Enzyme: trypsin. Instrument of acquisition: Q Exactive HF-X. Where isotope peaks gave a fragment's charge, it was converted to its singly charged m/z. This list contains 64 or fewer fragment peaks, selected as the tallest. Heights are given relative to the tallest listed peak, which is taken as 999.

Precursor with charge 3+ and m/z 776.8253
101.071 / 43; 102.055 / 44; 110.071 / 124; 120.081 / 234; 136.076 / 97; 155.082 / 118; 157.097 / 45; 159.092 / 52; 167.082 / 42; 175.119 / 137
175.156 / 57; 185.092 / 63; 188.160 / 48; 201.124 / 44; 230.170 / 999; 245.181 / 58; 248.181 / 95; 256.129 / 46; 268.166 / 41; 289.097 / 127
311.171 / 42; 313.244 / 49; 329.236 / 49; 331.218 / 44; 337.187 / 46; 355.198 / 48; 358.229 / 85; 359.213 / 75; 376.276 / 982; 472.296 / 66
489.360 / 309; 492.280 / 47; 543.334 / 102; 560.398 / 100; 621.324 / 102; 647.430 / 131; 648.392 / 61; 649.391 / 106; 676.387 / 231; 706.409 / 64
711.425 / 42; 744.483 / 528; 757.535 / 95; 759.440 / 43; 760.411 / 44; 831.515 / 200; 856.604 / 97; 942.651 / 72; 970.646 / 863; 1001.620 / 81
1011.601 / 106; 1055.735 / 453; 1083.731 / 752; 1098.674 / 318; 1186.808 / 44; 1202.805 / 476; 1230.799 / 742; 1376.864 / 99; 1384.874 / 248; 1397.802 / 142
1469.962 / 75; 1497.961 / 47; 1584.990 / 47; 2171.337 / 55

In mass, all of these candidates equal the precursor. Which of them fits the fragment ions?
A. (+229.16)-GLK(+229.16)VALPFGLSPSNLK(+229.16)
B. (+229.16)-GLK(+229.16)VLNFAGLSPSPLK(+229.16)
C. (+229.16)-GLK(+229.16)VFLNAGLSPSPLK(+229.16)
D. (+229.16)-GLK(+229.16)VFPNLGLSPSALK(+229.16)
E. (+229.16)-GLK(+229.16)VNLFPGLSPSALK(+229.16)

Option E.

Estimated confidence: high
Matched peaks:
| m/z | ion |
|---|---|
| 230.170 | whole tag |
| 376.276 | y1 |
| 970.646 | b5 |
| 1083.731 | b6 |
| 1230.799 | b7 |
| 744.483 | y5 |
| 1202.805 | a7 |
| 1055.735 | a6 |
| 1098.674 | y9 |
| 489.360 | y2 |
| 1384.874 | b9 |
| 120.081 | immonium F |
| 831.515 | y6 |
| 647.430 | y4 |
| 155.082 | int PG |
| 560.398 | y3 |
| 856.604 | b4 |
| 757.535 | b3 |
| 1001.620 | y8 |
| 1469.962 | a10 |
| 942.651 | a5 |
| 185.092 | int SP |
| 245.181 | y2^2 |
| 355.198 | int PGLS |
| 1584.990 | b11 |
| 1497.961 | b10 |
| 256.129 | int PSA |
| 157.097 | int SP-28 |
| 201.124 | int LS |
| 167.082 | int SP-18 |
| 268.166 | int PGL |